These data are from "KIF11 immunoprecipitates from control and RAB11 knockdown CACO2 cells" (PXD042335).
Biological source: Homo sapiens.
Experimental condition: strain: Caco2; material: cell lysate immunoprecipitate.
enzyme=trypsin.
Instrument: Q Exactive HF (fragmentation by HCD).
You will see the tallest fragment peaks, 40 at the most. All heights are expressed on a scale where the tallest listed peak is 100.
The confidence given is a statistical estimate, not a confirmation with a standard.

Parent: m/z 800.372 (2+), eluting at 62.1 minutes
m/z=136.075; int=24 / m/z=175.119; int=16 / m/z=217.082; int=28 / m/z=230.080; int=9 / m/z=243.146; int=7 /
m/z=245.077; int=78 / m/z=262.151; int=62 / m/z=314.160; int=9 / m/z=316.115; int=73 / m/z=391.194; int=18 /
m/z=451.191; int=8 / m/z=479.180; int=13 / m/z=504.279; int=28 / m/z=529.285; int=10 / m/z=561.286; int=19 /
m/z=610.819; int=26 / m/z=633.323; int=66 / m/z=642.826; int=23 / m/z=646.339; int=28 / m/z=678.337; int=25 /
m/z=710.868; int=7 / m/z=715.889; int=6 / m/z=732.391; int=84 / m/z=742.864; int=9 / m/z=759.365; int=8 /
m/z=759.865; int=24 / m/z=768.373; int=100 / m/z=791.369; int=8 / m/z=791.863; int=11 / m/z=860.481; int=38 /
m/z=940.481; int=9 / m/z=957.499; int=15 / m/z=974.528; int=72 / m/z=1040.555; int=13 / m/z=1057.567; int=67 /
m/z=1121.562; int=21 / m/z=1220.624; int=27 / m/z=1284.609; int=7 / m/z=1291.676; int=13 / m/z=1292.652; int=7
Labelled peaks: 175.12 = y1; 262.15 = y2; 391.19 = y3; 504.28 = y4; 633.32 = y5; 732.39 = y6; 860.48 = y7; 974.53 = y8; 1121.56 = y9; 561.29 = y9++; 678.34 = y11++; 742.86 = y12++; 245.08 = b2; 316.12 = b3; 479.18 = b4; 957.50 = y8-NH3; 1057.57 = y9-CH4SO; 529.29 = y9-CH4SO++; 1220.62 = y10-CH4SO; 646.34 = y11-CH4SO++; 217.08 = a2; 768.37 = prec-CH4SO++; 791.37 = prec-H2O++; 791.86 = prec-NH3++; 243.15 = NK internal; 136.08 = immonium Y
Rank 1: DEAYM[Oxidation]NKVELESR
Conf.: 99%
PTMs: oxidation on M5 | Calculated mass: 1598.7246 Da | Share of listed intensity explained: 85% | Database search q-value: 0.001